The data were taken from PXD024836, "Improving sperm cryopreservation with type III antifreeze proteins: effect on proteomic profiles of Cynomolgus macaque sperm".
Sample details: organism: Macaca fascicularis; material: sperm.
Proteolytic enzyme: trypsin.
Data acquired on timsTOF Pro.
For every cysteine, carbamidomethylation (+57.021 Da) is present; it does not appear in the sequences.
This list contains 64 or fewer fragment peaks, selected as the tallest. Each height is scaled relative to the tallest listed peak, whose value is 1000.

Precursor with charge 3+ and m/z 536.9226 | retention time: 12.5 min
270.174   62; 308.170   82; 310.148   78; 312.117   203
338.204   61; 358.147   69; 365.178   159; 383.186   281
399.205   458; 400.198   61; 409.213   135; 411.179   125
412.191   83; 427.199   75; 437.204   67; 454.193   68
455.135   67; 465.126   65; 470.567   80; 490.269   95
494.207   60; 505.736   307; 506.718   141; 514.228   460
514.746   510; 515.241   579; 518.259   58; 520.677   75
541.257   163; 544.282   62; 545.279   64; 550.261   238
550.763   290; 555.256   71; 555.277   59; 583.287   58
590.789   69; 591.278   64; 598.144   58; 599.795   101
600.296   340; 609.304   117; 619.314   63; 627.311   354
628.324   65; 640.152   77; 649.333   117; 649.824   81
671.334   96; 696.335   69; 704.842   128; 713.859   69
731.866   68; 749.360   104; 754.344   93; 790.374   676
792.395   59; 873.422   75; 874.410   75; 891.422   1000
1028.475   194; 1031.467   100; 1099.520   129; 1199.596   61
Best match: (pyro)-EAEVVAHTYLDSHR
Chance of being right: 0.70
Precursor neutral mass: 1607.746 Da
Interpreted peaks:
  308.170 int VAH
  310.148 int AHT
  312.117 b3
  383.186 a4
  399.205 y3
  409.213 int VAHT
  411.179 b4
  437.204 y7-H2O++
  505.736 y8-H2O++
  514.228 y4
  514.746 y8++
  541.257 y9-H2O++
  550.261 y9++
  550.763 y9++ 13C
  590.789 y10-H2O++
  591.278 y10-NH3++
  599.795 y10++
  609.304 y5-H2O
  627.311 y5
  649.333 y11++
  704.842 y12-H2O++
  713.859 y12++
  749.360 y13++
  790.374 y6
  873.422 y7-H2O
  874.410 y7-NH3
  891.422 y7
  1028.475 y8
  1099.520 y9